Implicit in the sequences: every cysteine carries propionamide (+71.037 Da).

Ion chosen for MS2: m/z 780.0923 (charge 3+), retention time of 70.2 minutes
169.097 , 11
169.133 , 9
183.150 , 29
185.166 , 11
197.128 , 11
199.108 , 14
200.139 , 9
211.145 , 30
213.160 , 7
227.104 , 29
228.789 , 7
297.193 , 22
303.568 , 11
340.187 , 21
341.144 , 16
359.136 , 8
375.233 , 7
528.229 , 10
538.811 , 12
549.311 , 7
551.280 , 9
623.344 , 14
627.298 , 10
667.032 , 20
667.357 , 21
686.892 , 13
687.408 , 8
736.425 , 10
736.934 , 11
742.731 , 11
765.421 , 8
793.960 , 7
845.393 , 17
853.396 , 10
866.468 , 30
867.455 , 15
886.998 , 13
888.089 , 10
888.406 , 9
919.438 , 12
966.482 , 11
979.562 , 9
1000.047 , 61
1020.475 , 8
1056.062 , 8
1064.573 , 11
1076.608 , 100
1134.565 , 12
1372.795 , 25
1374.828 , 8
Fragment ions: 765.42 [y_6+], 866.47 [y_7+ +T], 979.56 [y_8+ +I], 1076.61 [y_9+ +P], 538.81 [y_9++], 1372.80 [y_12+ +PAK], 686.89 [y_12++], 736.43 [y_13++ +V], 793.96 [y_14++ +D], 887.00 [y_16++ +SV], 1000.05 [y_18++ +PE], 667.03 [y_18+++], 1064.57 [y_19++ +E], 211.15 [b_2+ +LP], 340.19 [b_3+ +E], 966.48 [b_9+], 1134.57 [b_11+ +PA], 1056.06 [y_19-NH3++], 183.15 [a_2+], 169.10 [internal PA], 169.13 [internal VP-CO], 197.13 [internal VP], 199.11 [internal PE-CO], 200.14 [internal AK], 227.10 [internal PE], 297.19 [internal PAK], 528.23 [internal PESVD], 627.30 [internal PESVDV]
Putative peptide: LPEPESVDVPAKPITTTFLQR, probability 0.99
Modified residues: none
Chemical formula: C106H172N26O33
Calculated monoisotopic mass: 2337.2580 Da
Precursor error: -1.3 ppm
From protein: Amine oxidase [flavin-containing] B (MAOB, P56560)
Protein positions: 464-484
Taxon: Bos taurus
Measured neutral mass: 2337.255 Da
Termini: one end was not made by the enzyme

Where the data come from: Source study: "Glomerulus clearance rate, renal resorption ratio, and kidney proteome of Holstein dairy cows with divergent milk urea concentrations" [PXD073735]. Origin (species): Bos taurus. The peptides result from digestion with trypsin. The experiment used Q Exactive HF as its mass spectrometer.